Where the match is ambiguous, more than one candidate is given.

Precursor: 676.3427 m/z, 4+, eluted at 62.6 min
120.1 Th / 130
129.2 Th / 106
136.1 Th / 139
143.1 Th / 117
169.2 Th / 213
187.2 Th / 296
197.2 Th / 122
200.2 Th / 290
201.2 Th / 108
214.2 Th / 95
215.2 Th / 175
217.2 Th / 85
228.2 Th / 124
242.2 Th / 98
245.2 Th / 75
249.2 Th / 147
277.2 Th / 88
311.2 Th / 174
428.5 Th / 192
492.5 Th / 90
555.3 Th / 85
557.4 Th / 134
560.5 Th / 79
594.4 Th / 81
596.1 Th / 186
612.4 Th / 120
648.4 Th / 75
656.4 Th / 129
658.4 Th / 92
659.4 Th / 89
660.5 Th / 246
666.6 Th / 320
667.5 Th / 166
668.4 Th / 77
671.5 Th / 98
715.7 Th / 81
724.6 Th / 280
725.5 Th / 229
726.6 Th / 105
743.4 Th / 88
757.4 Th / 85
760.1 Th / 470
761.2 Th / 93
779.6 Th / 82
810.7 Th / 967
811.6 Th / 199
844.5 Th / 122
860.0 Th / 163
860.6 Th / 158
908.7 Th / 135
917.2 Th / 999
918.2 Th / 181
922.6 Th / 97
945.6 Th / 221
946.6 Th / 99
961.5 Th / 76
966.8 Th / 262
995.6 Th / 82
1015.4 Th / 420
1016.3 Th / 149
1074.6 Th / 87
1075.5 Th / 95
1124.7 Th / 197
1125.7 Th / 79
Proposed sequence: DVAGSPFPVNVTAQEAVSEVGRPYGR, probability 99%
Modified residues: none; Molecular formula: C118H184N34O39; Calculated mass: 2701.3460 Da; Intensity explained: 48%; Backbone bonds with an ion: 12 of 25; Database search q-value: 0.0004; Protein match: Calponin-homology (CH) domain-containing protein (A0A913WYH0); Position in protein: 2275-2300; Taxon: Exaiptasia diaphana; Measured neutral mass: 2701.342 Da; Residues the ladder does not order: D1-V2, A3-F7, V17-G21, R22-R26
Interpreted peaks:
120.1 → immonium F
136.1 → immonium Y
187.2 → a2
197.2 → b2-H2O
214.2 → y2-H2O
215.2 → b2
560.5 → y10 2+
596.1 → y11 2+
648.4 → y5
656.4 → b7-H2O
660.5 → y12 2+
724.6 → y13 2+
743.4 → a8
760.1 → y14 2+
810.7 → y15 2+
860.0 → y16 2+
917.2 → y17 2+
966.8 → y18 2+
1015.4 → y19 2+

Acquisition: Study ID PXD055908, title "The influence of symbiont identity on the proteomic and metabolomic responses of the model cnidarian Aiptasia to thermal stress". Sample: Exaiptasia diaphana. Recorded for this sample: material: host tissue fraction (symbionts removed). The protease used was trypsin. Instrument and fragmentation method: Orbitrap Fusion Lumos, HCD. Fragments were measured at unit resolution, so match them within 0.5 m/z.